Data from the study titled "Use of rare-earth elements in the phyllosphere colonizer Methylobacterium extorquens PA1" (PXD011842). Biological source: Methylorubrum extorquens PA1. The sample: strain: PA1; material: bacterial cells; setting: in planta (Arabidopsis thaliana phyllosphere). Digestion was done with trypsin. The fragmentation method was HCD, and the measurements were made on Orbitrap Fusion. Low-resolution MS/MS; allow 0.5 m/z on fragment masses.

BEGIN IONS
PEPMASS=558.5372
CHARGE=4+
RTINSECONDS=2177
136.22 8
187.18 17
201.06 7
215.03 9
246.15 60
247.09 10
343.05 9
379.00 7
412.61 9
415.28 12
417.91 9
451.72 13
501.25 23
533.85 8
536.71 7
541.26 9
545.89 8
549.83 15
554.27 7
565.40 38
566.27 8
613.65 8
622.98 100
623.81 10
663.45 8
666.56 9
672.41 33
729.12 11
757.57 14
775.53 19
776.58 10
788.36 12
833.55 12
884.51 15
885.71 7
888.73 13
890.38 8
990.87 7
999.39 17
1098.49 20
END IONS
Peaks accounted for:
| m/z | ion |
|---|---|
| 246.15 | y2 |
| 415.28 | y7(2+) |
| 536.71 | y10(2+) |
| 565.40 | y11(2+) |
| 622.98 | y12(2+) |
| 672.41 | y13(2+) |
| 729.12 | y14(2+) |
| 775.53 | b7 |
| 888.73 | b8 |
| 663.45 | y13-H2O(2+) |
| 757.57 | b7-H2O |
| 201.06 | a2 |
| 554.27 | p-H2O(4+) |
| 776.58 | b7 M+1 |
Candidates:
1. IDKESTTIVDGAGDRAQIDAR: fairly high, 90%
Mods: none
Elemental formula: C91H155N29O36
Calculated monoisotopic mass: 2230.1190 Da
Precursor error: +0.3 ppm
Bonds covered: 7 of 20
Source protein: Chaperonin GroEL (groL, A0AAX3WAC8)
Residues: 325-345
Observed mass: 2230.120 Da